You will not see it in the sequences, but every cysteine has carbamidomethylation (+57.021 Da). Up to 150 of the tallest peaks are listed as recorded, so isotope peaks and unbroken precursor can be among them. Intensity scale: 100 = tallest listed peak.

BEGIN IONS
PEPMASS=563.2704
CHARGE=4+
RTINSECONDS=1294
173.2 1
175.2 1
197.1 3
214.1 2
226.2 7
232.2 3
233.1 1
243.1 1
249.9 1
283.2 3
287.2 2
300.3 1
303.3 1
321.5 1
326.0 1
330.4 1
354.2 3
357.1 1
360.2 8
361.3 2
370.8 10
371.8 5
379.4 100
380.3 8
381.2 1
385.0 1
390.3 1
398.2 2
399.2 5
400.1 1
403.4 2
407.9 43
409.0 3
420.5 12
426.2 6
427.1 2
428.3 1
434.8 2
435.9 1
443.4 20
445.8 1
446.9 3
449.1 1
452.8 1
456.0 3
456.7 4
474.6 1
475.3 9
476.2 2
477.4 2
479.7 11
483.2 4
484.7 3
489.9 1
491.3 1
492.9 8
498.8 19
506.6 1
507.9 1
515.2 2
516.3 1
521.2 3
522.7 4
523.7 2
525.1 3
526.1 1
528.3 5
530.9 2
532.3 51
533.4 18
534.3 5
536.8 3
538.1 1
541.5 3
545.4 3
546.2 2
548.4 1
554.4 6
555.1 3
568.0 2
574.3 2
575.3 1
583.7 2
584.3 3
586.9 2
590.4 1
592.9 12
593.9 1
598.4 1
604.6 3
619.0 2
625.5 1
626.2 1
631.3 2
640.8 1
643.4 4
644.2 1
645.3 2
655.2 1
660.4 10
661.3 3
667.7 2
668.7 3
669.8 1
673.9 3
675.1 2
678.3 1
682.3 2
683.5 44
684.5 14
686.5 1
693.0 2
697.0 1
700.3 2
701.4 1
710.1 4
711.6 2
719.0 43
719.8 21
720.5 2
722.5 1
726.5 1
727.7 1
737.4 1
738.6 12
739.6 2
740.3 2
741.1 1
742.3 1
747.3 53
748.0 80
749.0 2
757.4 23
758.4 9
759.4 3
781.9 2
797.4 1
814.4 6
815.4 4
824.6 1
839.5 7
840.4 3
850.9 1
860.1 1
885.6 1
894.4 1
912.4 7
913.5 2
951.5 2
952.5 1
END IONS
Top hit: no confident match
Observed mass: 2249.052 Da

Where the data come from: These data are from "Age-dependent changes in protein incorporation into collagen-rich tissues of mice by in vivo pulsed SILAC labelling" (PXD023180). The analysed material came from Mus musculus. Male mice were fed a heavy-lysine SILAC diet for 3-week pulses at different ages (weaning to 7 weeks, with or without a 3-week light chase; 12–15 weeks; 42–45 weeks). The study measured new protein incorporation into cartilage, bone, skin and plasma to follow proteome turnover during skeletal growth and ageing. Sample conditions: treatment: pulsed SILAC heavy lysine diet. For digestion, trypsin was used. Fragmentation technique: CID. MS2 resolution: low (0.5 m/z tolerance).